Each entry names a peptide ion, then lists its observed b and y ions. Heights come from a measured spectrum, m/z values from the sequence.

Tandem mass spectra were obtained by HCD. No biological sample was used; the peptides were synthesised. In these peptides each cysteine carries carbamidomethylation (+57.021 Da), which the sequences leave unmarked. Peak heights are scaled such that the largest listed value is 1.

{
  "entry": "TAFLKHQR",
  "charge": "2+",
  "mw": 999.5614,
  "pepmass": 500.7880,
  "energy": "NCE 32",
  "mz_array": [173.092,175.119,284.669,303.178,320.160,341.211,414.746,440.236,450.264,568.331,681.415,698.398,826.457,828.484],
  "intensity_array": [0.57,0.43,0.17,0.22,0.57,0.18,0.84,1.00,0.35,0.97,0.73,0.11,0.09,0.57],
  "label": ["b2+","y1+","y4++","y2+","b3+","y5++","y6++","y3+","y7++","y4+","y5+","b6+","b7+","y6+"]
}

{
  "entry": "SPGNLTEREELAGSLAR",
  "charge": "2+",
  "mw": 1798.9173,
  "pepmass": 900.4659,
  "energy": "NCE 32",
  "mz_array": [175.119,185.092,242.114,246.156,356.156,359.240,446.272,469.241,503.294,551.304,570.288,574.331,613.804,615.826,649.323,666.349,677.833,687.415,699.331,721.350,722.891,777.892,779.913,808.424,813.410,816.457,855.432,856.950,945.500,984.474,1101.601,1113.517,1226.601,1230.644,1297.638,1331.691,1354.660,1441.692,1554.776,1625.813],
  "intensity_array": [1.00,0.12,0.09,0.12,0.24,0.08,0.06,0.12,0.18,0.46,0.04,0.18,0.06,0.05,0.05,0.08,0.09,0.38,0.08,0.09,0.09,0.02,0.04,0.57,0.08,0.19,0.10,0.12,0.25,0.09,0.05,0.19,0.08,0.01,0.09,0.02,0.04,0.10,0.05,0.16],
  "label": ["y1+","b2+","b3+","y2+","b4+","y3+","y4+","b5+","y5+","y10++","b6+","y6+","b11++","y11++","b12++","y12++","b13++","y7+","b7+","b14++","y13++","b15++","y14++","y15++","b16++","y8+","b8+","y16++","y9+","b9+","y10+","b10+","b11+","y11+","b12+","y12+","b13+","b14+","b15+","b16+"]
}

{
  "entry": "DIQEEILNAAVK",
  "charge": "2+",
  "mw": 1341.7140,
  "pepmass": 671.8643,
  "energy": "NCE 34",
  "mz_array": [147.113,229.118,246.181,308.195,317.218,357.177,364.737,388.255,486.219,502.298,557.809,615.262,615.382,728.346,728.466,841.430,857.509,986.552,1026.510,1114.610],
  "intensity_array": [0.35,0.51,0.25,0.01,0.24,0.42,0.02,0.29,0.21,0.67,0.04,0.14,1.00,0.04,0.60,0.03,0.71,0.78,0.02,0.26],
  "label": ["y1+","b2+","y2+","y6++","y3+","b3+","y7++","y4+","b4+","y5+","y10++","b5+","y6+","b6+","y7+","b7+","y8+","y9+","b9+","y10+"]
}

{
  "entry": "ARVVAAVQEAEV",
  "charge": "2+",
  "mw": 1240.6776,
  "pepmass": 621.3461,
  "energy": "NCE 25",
  "mz_array": [118.086,247.129,318.166,327.214,334.216,398.245,426.282,447.209,462.767,497.319,498.285,562.807,568.357,575.267,667.425,674.336,745.373,795.484,816.410,924.526,995.563,1124.606],
  "intensity_array": [0.05,0.16,0.08,0.01,0.12,0.27,0.11,0.06,1.00,0.11,0.51,0.21,0.26,0.08,0.64,0.03,0.02,0.43,0.01,0.40,0.54,0.15],
  "label": ["y1+","y2+","y3+","b3+","b7++","b8++","b4+","y4+","b9++","b5+","b10++","b11++","b6+","y5+","b7+","y6+","y7+","b8+","y8+","b9+","b10+","b11+"]
}

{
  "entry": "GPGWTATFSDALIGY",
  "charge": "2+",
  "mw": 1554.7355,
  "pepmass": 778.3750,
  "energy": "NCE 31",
  "mz_array": [155.081,182.081,212.103,239.103,352.187,398.182,465.271,499.230,570.267,671.315,818.383,905.415,1020.442,1091.479,1204.563,1317.647],
  "intensity_array": [0.03,0.78,0.03,1.00,0.30,0.25,0.03,0.14,0.15,0.09,0.10,0.02,0.41,0.63,0.55,0.03],
  "label": ["b2+","y1+","b3+","y2+","y3+","b4+","y4+","b5+","b6+","b7+","b8+","b9+","b10+","b11+","b12+","b13+"]
}

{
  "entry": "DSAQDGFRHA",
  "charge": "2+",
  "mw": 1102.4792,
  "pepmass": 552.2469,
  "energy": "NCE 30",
  "mz_array": [203.066,227.114,415.699,451.217,494.733,507.723,587.305,702.332,830.390,877.380,901.427],
  "intensity_array": [0.30,0.23,0.26,0.50,0.57,0.20,0.93,1.00,0.63,0.21,0.24],
  "label": ["b2+","y2+","y7++","y8++","y9++","b9++","y5+","y6+","y7+","b8+","y8+"]
}

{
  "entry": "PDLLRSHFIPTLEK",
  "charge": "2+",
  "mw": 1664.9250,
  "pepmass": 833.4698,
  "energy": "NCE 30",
  "mz_array": [147.113,213.087,276.155,326.171,389.239,410.227,483.761,490.287,540.303,587.340,588.830,595.356,639.354,682.388,695.896,700.424,727.430,760.417,784.943,819.447,847.492,966.516,984.551,1071.583,1079.600,1227.684,1277.700,1390.784,1519.827],
  "intensity_array": [0.10,0.03,0.12,0.04,0.14,0.05,0.18,0.04,0.25,0.89,0.05,0.04,0.12,0.06,0.07,0.09,0.34,0.22,0.02,0.09,0.05,0.24,0.02,0.02,1.00,0.02,0.03,0.06,0.03],
  "label": ["y1+","b2+","y2+","b3+","y3+","b7++","b8++","y4+","b9++","y5+","b10++","b5+","b11++","b6+","b12++","y6+","y12++","b13++","y13++","b7+","y7+","b8+","y8+","y9+","b9+","y10+","b11+","b12+","b13+"]
}

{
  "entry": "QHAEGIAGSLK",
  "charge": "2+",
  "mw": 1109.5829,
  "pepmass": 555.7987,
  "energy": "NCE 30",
  "mz_array": [147.113,260.197,266.125,337.162,347.229,404.250,475.287,491.769,588.372,636.310,645.393,774.436,845.473,851.401,964.485],
  "intensity_array": [0.30,0.12,0.16,0.09,0.08,0.20,0.30,0.35,0.06,0.04,0.44,0.38,1.00,0.03,0.03],
  "label": ["y1+","y2+","b2+","b3+","y3+","y4+","y5+","y10++","y6+","b6+","y7+","y8+","y9+","b9+","b10+"]
}

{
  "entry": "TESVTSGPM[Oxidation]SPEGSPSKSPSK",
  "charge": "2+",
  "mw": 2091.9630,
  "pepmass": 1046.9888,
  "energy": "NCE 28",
  "mz_array": [147.113,231.098,318.130,331.198,417.198,418.230,518.246,662.299,716.343,730.409,744.854,788.370,817.441,838.893,874.463,888.428,906.387,931.944,973.936,1100.558,1187.590,1219.515,1363.568,1431.678,1488.700,1575.732,1676.780],
  "intensity_array": [0.03,0.13,0.18,0.87,0.05,0.67,0.14,0.06,0.25,0.80,0.39,0.52,0.06,0.97,0.38,0.22,0.07,1.00,0.07,0.74,0.36,0.06,0.13,0.28,0.30,0.18,0.14],
  "label": ["y1+","b2+","b3+","y3+","b4+","y4+","b5+","b7+","y14++","y7+","y15++","y16++","y8+","y17++","y9+","y18++","b9+","y19++","b20++","y11+","y12+","b12+","b14+","y14+","y15+","y16+","y17+"]
}

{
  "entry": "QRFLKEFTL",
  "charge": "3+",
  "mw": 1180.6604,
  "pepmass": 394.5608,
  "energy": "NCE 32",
  "mz_array": [132.102,233.150,285.167,380.218,401.732,432.235,475.266,527.308,545.319,637.356,673.414,802.457],
  "intensity_array": [0.84,0.11,0.27,0.02,0.24,0.30,0.15,0.07,1.00,0.04,0.35,0.17],
  "label": ["y1+","y2+","b2+","y3+","b6++","b3+","b7++","y8++","b4+","y5+","b5+","b6+"]
}

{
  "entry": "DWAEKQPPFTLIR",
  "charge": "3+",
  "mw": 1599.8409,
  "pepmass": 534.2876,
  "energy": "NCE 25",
  "mz_array": [175.119,251.671,288.203,302.114,373.151,373.732,379.677,401.287,422.258,428.203,476.730,502.193,502.335,550.335,600.788,614.856,630.288,649.403,650.375,746.456,758.347,843.509,855.400,971.567],
  "intensity_array": [0.03,0.02,0.04,0.46,0.08,0.08,0.03,0.08,0.83,0.07,0.03,0.07,0.26,0.14,0.01,0.16,0.07,0.20,1.00,0.34,0.34,0.47,0.02,0.08],
  "label": ["y1+","y4++","y2+","b2+","b3+","y6++","b6++","y3+","y7++","b7++","b8++","b4+","y4+","y9++","b10++","y10++","b5+","y5+","y11++","y6+","b6+","y7+","b7+","y8+"]
}